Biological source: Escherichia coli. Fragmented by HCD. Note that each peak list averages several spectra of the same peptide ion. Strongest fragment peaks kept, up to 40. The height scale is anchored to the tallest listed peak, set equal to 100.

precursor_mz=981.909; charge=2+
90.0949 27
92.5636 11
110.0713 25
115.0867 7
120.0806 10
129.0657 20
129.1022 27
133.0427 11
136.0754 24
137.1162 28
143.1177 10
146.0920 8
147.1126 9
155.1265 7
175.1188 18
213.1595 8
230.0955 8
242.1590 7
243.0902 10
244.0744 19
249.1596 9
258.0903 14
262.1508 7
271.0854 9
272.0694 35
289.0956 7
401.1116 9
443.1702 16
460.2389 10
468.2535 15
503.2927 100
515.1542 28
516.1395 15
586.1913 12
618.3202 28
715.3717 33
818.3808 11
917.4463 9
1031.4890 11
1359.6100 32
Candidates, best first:
  QC(+57.02)EDAPC(+57.02)ANVCPN(+0.98)GAISR (high, 99%)
Molecular formula: C76H123N25O30S3; Matched intensity: 61%; Protein's organism: Escherichia coli; Residues the ladder does not order: Q1-C2, E3-A5, P6-A8, G14-I16
Ions assigned:
90.0949 27 unknown
92.5636 11 unknown
110.0713 25 unknown
115.0867 7 unknown
120.0806 10 unknown
129.0657 20 internal GA
129.1022 27 unknown
133.0427 11 immonium C(cam)
136.0754 24 unknown
137.1162 28 unknown
143.1177 10 unknown
146.0920 8 unknown
147.1126 9 unknown
155.1265 7 unknown
175.1188 18 y1+
213.1595 8 unknown
230.0955 8 internal PC(+57.02)-CO
242.1590 7 unknown
243.0902 10 unknown
244.0744 19 unknown
249.1596 9 unknown
258.0903 14 internal PC(+57.02)
262.1508 7 y2+
271.0854 9 b2-H2O+
272.0694 35 b2-NH3+
289.0956 7 b2+
401.1116 9 b3-NH3+
443.1702 16 internal PC(+57.02)AN
460.2389 10 unknown
468.2535 15 unknown
503.2927 100 y5+
515.1542 28 b4-H2O+
516.1395 15 b4-NH3+
586.1913 12 b5-H2O+
618.3202 28 y6+
715.3717 33 y7+
818.3808 11 y8+
917.4463 9 y9+
1031.4890 11 y10+
1359.6100 32 y13+